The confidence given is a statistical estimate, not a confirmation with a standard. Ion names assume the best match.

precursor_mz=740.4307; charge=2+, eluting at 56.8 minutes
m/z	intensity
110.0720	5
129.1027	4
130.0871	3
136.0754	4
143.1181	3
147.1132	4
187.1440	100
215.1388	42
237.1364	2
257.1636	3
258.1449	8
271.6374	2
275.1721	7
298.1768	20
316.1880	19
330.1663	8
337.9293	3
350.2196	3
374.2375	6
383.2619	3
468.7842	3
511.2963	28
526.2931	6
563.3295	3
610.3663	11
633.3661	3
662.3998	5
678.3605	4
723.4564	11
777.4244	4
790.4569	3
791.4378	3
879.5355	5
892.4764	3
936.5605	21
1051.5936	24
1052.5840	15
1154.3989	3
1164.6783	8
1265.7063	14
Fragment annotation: {"y1 +K": 147.1132, "y2 +Q": 275.1721, "y3 +V": 374.2375, "y4 +H": 511.2963, "y5 +V": 610.3663, "y6 +L": 723.4564, "y8 +GV": 879.5355, "y9 +G": 936.5605, "y9^2": 468.7842, "y10 +D": 1051.5936, "y10^2": 526.2931, "y11 +L": 1164.6783, "y12 +T": 1265.7063, "y12^2": 633.3661, "b2 +TI": 215.1388, "b3 +T": 316.1880, "y1-H2O": 129.1027, "y1-NH3": 130.0871, "y2-NH3": 258.1449, "b3-H2O": 298.1768, "a2": 187.1440, "internal-VH": 237.1364, "internal-TLD": 330.1663, "internal-LVH": 350.2196, "H immonium": 110.0720}
Proposed sequence: TITLDGGVLVHVQK (secure, 99%)
Modified residues: none | Elemental formula: C66H114N18O20 | Monoisotopic mass: 1478.8457 Da | Mass error: +0.8 ppm | Matched intensity: 86% | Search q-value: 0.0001 | Protein: Fatty acid-binding protein, adipocyte (FABP4, P15090) | Protein positions: 84-97 | Species: Homo sapiens | Residues the ladder does not order: T1-I2, G7-V8

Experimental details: Biological source: Homo sapiens. Sample conditions: strain: SGBS; material: differentiating adipocytes (cells); treatment: adipogenic differentiation; extract: acetyl-lysine immunoaffinity enriched peptides. Proteins were digested with trypsin. Analysis was carried out on Q Exactive HF.